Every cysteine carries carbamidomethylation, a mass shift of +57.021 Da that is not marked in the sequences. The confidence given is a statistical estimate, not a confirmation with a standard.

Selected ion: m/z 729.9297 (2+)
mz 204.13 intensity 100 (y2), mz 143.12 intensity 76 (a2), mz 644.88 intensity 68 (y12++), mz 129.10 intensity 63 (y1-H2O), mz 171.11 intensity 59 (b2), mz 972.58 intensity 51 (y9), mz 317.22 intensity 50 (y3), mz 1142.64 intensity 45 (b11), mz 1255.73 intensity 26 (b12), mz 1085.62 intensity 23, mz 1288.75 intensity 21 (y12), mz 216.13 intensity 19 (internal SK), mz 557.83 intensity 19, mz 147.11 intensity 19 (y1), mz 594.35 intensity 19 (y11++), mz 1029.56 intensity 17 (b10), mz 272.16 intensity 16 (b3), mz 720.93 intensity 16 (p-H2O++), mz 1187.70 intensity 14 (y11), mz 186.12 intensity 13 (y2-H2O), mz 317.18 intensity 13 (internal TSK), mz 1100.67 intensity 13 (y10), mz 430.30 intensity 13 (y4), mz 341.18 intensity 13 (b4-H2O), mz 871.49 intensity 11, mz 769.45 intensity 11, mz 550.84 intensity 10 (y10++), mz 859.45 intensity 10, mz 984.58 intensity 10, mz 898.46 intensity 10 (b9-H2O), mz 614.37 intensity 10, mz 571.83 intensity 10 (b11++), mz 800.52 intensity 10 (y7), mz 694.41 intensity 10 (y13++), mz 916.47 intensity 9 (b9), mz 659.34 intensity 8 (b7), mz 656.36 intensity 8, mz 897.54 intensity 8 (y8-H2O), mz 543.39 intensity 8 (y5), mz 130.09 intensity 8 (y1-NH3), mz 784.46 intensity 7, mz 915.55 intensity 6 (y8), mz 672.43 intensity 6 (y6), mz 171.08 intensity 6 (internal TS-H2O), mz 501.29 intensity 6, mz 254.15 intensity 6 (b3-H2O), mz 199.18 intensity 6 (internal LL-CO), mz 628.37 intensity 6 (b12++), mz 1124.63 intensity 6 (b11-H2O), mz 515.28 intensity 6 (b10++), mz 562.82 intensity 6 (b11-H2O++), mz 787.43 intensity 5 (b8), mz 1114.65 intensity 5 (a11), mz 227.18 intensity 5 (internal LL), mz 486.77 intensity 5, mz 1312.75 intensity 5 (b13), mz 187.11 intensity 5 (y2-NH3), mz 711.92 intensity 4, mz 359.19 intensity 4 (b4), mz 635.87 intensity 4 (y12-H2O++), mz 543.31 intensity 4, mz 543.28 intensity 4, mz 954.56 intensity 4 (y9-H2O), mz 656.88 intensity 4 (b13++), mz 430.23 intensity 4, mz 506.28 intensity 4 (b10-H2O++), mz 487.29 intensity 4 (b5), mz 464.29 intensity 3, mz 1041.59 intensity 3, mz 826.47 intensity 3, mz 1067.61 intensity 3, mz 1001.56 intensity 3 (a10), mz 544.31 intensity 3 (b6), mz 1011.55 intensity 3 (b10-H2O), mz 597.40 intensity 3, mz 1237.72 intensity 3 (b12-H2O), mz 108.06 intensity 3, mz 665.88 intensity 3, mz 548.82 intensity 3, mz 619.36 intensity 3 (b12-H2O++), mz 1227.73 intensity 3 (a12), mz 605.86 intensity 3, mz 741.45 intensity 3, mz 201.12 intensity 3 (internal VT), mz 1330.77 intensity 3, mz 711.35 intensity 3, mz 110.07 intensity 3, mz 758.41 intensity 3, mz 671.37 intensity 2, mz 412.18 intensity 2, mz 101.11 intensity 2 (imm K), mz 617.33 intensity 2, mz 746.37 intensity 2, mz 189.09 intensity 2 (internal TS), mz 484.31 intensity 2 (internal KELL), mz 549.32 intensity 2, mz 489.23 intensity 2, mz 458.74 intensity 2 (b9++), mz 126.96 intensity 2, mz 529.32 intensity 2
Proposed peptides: {"AVTSKGDKELLIGK": "confident"}
Theoretical neutral mass: 1457.8453 Da
Error: -0.3 ppm
Matched intensity: 83%
Cleavages seen: 13 of 13
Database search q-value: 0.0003
Order not shown by the fragments: none

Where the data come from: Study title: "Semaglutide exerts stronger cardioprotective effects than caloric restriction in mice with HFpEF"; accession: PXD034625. The sample was sourced from Mus musculus. Sample conditions: material: blood plasma. Proteins were subjected to digestion with trypsin. The technique used to fragment the peptides was HCD.